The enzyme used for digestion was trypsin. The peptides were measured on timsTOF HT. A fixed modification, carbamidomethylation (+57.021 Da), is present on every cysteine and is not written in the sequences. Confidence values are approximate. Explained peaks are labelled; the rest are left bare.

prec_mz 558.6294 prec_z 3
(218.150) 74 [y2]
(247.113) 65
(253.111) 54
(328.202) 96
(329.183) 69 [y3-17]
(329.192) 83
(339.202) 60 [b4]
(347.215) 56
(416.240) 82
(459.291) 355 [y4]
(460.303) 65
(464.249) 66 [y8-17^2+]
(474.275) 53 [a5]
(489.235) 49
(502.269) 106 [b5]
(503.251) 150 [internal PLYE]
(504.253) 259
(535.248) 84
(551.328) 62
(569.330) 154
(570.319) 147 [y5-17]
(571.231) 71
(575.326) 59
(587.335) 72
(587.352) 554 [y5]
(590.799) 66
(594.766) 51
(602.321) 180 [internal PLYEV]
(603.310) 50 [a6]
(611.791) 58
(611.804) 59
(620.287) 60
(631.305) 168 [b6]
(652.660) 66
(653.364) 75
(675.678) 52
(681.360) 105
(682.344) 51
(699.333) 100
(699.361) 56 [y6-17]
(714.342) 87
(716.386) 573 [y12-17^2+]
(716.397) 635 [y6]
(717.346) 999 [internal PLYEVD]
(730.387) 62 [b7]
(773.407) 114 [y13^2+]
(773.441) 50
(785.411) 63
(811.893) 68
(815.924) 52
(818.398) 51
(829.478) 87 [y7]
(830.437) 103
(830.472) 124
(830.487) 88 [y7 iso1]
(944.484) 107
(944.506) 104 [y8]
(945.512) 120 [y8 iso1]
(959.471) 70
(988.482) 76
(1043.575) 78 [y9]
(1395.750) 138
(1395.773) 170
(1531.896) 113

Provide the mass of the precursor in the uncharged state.
Computed: 1672.866 Da. Method: (m/z − 1.00728) × 3.

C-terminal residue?
Lysine, i.e. K.

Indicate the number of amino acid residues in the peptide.
Length: 15 residues.

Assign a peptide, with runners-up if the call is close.
GAPLYEVDIEQLQAK
Confidence: 99%
Runners-up: -

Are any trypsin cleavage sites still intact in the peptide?
No missed sites.